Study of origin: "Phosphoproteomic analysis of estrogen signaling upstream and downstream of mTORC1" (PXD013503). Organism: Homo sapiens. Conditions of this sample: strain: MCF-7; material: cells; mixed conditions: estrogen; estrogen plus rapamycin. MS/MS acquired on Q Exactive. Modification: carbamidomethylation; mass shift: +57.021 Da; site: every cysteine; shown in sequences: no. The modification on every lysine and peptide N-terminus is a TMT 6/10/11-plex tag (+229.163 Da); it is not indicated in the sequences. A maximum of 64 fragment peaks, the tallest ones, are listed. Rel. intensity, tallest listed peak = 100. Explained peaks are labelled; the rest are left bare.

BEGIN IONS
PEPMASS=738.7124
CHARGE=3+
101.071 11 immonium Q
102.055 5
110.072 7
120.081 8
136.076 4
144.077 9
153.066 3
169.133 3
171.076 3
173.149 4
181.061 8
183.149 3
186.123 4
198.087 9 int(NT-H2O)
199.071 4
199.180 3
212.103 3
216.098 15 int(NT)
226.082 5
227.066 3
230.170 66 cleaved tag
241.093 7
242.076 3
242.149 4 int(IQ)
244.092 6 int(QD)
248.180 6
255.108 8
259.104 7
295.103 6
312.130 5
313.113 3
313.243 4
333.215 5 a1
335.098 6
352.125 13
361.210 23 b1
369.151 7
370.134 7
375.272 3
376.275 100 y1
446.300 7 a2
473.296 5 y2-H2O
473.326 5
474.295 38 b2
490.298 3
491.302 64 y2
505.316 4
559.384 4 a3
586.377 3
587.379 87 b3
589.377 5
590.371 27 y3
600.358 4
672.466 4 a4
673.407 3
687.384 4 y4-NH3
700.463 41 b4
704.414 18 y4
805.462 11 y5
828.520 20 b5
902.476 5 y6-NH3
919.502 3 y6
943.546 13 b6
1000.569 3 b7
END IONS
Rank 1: MILIQDGS[Phospho]QNTNVDK
Match confidence: 0.99
Lower-ranked matches: none close
Elemental formula: C85[13C]8H159N22[15N]2O33PS
Monoisotopic mass: 2213.1169 Da
Intensity explained: 75%
Protein's organism: Homo sapiens
Precursor neutral mass: 2213.115 Da